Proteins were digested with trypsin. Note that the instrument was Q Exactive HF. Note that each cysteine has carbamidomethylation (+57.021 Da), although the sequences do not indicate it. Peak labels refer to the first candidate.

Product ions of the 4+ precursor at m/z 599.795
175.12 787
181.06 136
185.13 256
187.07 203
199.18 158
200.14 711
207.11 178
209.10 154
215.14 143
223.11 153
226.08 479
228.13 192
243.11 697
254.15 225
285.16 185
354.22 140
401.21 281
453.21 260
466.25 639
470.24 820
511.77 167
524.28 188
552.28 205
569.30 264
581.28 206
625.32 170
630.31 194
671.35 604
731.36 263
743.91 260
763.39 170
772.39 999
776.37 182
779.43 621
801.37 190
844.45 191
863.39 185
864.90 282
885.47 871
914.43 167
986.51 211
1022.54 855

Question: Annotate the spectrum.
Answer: 175.12 = y1; 401.21 = y3; 671.35 = y6; 772.39 = y7; 885.47 = y8; 1022.54 = y9; 511.77 = y9^2; 864.90 = y16^2; 914.43 = y17^2; 228.13 = b2; 285.16 = b3; 470.24 = b5; 569.30 = b6; 453.21 = b5-17; 552.28 = b6-17; 200.14 = a2; 215.14 = int LT; 243.11 = int GNA

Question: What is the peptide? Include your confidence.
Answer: NIGNAVVGANEDGYHLTGVNPER
Certainty: almost certain

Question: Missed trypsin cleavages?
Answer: None were missed.